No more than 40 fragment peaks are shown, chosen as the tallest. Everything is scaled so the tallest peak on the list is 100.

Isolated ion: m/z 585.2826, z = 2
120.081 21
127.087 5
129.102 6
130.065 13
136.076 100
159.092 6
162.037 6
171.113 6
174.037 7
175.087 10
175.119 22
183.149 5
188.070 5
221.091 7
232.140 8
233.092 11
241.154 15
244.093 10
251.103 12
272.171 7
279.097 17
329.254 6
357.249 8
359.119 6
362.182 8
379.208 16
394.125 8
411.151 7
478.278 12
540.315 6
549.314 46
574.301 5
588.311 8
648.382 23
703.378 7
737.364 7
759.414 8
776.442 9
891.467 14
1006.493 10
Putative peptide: YDDQVAVFGR - 0.99
Explained intensity: 69% | Backbone bonds with an ion: 9 of 9 | Protein: E1 ubiquitin-activating enzyme (PTSG_08720, F2UKH6) | Position in protein: 431-440 | Species: Salpingoeca rosetta | Neutral mass: 1168.551 Da | Residues whose order the peaks leave open: none
Assignments:
  175.119 y1
  232.140 y2
  379.208 y3
  478.278 y4
  549.314 y5
  648.382 y6
  776.442 y7
  891.467 y8
  1006.493 y9
  279.097 b2
  394.125 b3
  362.182 y3-NH3
  759.414 y7-NH3
  251.103 a2
  171.113 internal-VA
  244.093 internal-DQ
  359.119 internal-DDQ
  120.081 immonium F
  136.076 immonium Y

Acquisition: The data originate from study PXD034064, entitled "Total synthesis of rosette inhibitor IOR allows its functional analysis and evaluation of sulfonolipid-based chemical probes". The digest was prepared with trypsin.